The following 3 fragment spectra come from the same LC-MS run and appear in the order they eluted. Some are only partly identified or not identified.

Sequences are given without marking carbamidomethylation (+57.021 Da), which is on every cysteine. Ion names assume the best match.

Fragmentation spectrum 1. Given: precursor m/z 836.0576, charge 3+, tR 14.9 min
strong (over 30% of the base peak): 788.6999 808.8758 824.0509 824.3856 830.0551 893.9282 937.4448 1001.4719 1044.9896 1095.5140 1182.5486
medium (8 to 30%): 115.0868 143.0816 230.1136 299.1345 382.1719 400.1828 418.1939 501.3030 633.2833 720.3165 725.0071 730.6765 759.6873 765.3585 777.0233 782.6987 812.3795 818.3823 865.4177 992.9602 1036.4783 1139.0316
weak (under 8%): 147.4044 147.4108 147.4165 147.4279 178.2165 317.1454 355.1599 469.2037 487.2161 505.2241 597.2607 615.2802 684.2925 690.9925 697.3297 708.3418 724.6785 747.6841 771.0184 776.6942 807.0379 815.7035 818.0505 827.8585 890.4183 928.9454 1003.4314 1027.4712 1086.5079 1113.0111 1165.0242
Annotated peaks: y20²⁺ = 1044.9896, y18²⁺ = 937.4448, y23³⁺ = 788.6999, p-H2O³⁺ = 830.0551, y17²⁺ = 893.9282, y21²⁺ = 1095.5140, y19²⁺ = 1001.4719, y23²⁺ = 1182.5486, y15²⁺ = 808.8758, y22²⁺ = 1139.0316, b2 = 143.0816, y22³⁺ = 759.6873, b5-H2O = 400.1828, y19-NH3²⁺ = 992.9602, y24³⁺ = 812.3795, b3 = 230.1136, y20-NH3²⁺ = 1036.4783, b4-H2O = 299.1345, a2 = 115.0868, y14²⁺ = 765.3585, y16²⁺ = 865.4177, y5 = 501.3030, b5 = 418.1939, b8 = 720.3165, b7 = 633.2833, b6-H2O = 487.2161, b10 = 890.4183, b4 = 317.1454, y13²⁺ = 708.3418, b20²⁺ = 1003.4314, b6 = 505.2241, y21-H2O²⁺ = 1086.5079
Call: AASSTSQSGLSNSSHNCSNKPSIGK
Posterior probability: 99%
Modifications: only the fixed ones
Calculated monoisotopic mass: 2505.1514 Da
Order not shown by the fragments: S13-K20, P21-K25

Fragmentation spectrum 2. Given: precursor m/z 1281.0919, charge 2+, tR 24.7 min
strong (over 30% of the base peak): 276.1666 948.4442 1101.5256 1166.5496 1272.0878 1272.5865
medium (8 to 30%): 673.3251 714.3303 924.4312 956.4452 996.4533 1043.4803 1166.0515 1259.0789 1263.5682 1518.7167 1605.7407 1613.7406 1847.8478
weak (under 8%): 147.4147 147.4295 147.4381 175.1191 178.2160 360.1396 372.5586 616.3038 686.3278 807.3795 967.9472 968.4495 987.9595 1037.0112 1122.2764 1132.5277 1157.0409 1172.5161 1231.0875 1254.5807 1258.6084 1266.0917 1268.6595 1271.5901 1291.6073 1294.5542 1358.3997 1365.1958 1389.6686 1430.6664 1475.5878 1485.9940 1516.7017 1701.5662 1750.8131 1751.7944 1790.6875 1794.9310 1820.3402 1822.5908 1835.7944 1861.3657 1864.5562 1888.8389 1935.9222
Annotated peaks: p-NH3²⁺ = 1272.5865, y2 = 276.1666, p-H2O²⁺ = 1272.0878, y22²⁺ = 1101.5256, b9 = 948.4442, y23²⁺ iso1 = 1166.5496, y16 = 1613.7406, y6 = 673.3251, y18²⁺ = 924.4312, y10 = 1043.4803, y9 = 956.4452, y23²⁺ = 1166.0515, b15 = 1518.7167, y20²⁺ = 996.4533, b7 = 714.3303, b16 = 1605.7407, y18 = 1847.8478, y19²⁺ iso1 = 968.4495, b19 = 1888.8389, y11 = 1172.5161, y1 = 175.1191, y12 = 1271.5901, y23-H2O²⁺ = 1157.0409, y19²⁺ = 967.9472, y5 = 616.3038, b14 = 1389.6686, y16²⁺ = 807.3795, y17 = 1750.8131, b11 = 1132.5277, b3 = 360.1396, y15 = 1516.7017, b14-H2O²⁺ = 686.3278
Call: TEEPLGSPHPSGTVESPGEGPQDTR
Posterior probability: 99%
Modifications: none
Calculated monoisotopic mass: 2560.1678 Da
Order not shown by the fragments: T1-E2, P4-L5, G12-T13, P17-E19, P21-D23

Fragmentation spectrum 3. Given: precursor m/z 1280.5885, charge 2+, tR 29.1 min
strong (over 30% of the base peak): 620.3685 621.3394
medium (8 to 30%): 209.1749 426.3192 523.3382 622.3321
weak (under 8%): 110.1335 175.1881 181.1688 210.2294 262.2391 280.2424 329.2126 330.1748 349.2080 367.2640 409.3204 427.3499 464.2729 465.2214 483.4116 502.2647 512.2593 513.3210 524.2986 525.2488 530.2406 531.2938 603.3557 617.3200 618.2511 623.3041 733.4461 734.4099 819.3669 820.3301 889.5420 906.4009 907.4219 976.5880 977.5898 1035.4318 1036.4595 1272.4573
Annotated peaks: y7 = 733.4461, y9 = 889.5420, b5 = 530.2406
Call: HAASYSSDSENQGSYSGVIPPPPGR
Posterior probability: 60%

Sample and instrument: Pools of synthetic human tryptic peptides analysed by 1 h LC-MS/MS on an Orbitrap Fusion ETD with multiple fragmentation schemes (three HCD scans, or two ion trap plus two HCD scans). For these spectra the fragmentation method was HCD. Sample: chemically synthesised peptides.